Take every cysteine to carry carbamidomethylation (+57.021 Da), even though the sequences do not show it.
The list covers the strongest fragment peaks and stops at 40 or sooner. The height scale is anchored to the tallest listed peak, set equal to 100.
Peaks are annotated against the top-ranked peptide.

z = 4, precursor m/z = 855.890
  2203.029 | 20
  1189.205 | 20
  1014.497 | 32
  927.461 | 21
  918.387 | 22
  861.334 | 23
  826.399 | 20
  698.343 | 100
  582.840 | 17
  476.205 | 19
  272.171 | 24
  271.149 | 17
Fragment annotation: y2 at 272.17; y6 at 698.34; y7 at 826.40; y8 at 927.46; y9 at 1014.50; b8 at 861.33
Interpretation: QPYGDGQDPSQQQQNYIAPYQSTQPAEEPR
Confidence: 0.60
Not ruled out: none of these, 0.40

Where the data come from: Organisms in this study: Ramazzottius varieornatus and Hypsibius exemplaris. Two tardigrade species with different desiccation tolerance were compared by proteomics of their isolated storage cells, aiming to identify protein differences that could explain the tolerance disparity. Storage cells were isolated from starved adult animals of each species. Sample conditions: material: storage cells; treatment: starved 48 h. The sample was digested using trypsin. Instrument: Orbitrap Exploris 480 (fragmentation by HCD).